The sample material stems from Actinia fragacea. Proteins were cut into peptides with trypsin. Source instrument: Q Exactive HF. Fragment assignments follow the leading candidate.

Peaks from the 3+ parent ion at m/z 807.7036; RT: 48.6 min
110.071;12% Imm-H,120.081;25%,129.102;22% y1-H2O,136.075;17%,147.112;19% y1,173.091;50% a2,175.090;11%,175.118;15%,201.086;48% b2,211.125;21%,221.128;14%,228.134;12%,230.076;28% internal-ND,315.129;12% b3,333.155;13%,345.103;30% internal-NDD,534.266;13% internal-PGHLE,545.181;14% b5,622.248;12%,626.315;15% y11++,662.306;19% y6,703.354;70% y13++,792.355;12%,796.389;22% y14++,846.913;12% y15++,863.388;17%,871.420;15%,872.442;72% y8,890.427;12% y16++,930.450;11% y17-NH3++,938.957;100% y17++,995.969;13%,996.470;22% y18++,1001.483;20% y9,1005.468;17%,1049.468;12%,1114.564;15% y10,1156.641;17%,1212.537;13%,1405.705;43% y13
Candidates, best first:
- AENDDPSTWPGHLEPLGSQNEK (99%)
PTMs: none
Elemental formula: C103H153N29O39
Precursor error: +0.4 ppm
Matched intensity: 73%
Backbone bonds with an ion: 14 of 21
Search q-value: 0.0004
From protein: tRNA wybutosine-synthesizing protein 5-like (LOC116302340, A0A6P8IL35)
Observed mass: 2420.089 Da